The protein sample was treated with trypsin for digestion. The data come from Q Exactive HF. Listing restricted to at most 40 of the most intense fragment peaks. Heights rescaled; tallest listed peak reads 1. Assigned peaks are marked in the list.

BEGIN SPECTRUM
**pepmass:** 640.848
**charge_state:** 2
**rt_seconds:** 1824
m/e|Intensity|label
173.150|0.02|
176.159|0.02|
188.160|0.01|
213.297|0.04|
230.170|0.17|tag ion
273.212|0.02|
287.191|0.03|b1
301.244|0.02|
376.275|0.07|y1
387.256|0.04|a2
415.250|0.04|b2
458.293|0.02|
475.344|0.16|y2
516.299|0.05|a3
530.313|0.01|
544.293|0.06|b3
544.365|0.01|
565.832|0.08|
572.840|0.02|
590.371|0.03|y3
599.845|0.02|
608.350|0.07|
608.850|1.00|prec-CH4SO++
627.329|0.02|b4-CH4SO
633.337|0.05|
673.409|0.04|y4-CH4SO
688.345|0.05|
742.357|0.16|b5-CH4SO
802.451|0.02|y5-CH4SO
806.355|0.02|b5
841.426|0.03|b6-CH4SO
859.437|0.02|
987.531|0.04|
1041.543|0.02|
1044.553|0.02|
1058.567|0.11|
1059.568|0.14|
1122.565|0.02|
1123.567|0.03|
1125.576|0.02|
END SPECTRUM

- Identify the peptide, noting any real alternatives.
  (+229.16)-GQEM(+15.99)DVK(+229.16)
Probability correct: 0.99

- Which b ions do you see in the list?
  b1, b2, b3 and b5.

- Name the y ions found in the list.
  y1, y2 and y3.